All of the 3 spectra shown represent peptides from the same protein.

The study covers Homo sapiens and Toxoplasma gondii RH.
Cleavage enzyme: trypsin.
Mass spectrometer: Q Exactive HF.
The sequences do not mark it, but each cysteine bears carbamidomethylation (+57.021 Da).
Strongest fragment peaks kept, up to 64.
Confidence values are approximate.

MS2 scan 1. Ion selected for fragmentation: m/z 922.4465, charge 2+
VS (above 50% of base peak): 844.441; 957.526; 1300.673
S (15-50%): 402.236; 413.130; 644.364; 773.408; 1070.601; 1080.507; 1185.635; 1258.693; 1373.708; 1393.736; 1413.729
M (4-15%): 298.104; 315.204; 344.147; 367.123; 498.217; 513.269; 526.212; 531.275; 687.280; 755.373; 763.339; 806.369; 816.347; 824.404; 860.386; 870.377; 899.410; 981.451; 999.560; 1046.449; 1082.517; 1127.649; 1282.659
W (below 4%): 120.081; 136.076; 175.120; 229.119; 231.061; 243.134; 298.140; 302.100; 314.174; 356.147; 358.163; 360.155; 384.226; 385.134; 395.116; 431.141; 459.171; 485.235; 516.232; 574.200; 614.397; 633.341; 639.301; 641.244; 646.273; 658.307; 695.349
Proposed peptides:
* EADDLDDLLAELESPAK, probability 0.99
Annotated peaks:
229.12: int. DL
231.06: int. DD
243.13: int. EL
298.10: b_3-H2O
302.10: int. ADD
314.17: int. LAE
315.20: y_3
344.15: int. DDL
384.23: y_4-H2O
402.24: y_4
413.13: b_4-H2O
431.14: b_4
459.17: int. DDLD
513.27: y_5-H2O
526.21: b_5-H2O
531.28: y_5
641.24: b_6-H2O
644.36: y_6
773.41: y_7
844.44: y_8
957.53: y_9
1070.60: y_10
1185.64: y_11
1282.66: y_12-H2O
1300.67: y_12
1413.73: y_13

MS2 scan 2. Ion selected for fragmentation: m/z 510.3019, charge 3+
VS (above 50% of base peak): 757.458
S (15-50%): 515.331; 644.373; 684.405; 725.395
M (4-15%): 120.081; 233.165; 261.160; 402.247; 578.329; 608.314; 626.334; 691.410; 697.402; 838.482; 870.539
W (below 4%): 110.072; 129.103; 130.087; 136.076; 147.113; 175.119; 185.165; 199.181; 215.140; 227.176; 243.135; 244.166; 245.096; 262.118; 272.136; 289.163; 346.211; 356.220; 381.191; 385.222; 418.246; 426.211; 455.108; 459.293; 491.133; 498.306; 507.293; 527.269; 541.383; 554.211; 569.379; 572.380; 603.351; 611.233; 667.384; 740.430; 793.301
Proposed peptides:
* GRPDLSVILAFNVK, probability 0.99
Annotated peaks:
120.08: imm(F)
129.10: y_1-H2O
130.09: y_1-NH3
147.11: y_1
346.21: y_6++
426.21: b_4
507.29: y_4
578.33: y_5
608.31: b_6-H2O
626.33: b_6
691.41: y_6
697.40: a_7
725.40: b_7
838.48: b_8
Probably co-isolated: RVISLDMAALIAGAK/3 at m/z 510.30, with y_5 459.29, b_5 569.38, y_6 572.38, b_6 684.41

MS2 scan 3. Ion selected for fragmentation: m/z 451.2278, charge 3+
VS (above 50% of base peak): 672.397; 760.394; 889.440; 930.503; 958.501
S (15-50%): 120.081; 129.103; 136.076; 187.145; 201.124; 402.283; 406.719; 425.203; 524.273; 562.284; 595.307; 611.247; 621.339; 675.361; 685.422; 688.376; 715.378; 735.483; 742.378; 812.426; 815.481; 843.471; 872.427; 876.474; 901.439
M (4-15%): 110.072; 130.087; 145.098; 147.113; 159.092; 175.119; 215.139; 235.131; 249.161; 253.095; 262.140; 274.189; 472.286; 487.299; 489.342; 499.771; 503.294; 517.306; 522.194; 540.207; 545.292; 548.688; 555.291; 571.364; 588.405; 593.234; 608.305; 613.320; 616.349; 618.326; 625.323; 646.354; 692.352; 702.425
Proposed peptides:
* LYWENEDVRK, probability 0.99
Annotated peaks:
129.10: y_1-H2O
130.09: y_1-NH3
136.08: imm(Y)
147.11: y_1
159.09: imm(W)
249.16: a_2
402.28: y_3
517.31: y_4
593.23: int. YWEN
646.35: y_5
742.38: y_6-H2O
760.39: y_6
889.44: y_7

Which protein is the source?
Eukaryotic translation initiation factor 5B (BN1205_031600, B9QNC2, Toxoplasma gondii).

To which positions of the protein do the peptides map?
EADDLDDLLAELESPAK (219-235), LYWENEDVRK (719-728), GRPDLSVILAFNVK (950-963).

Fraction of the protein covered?
They account for 41 of the protein's 1140 residues (4%).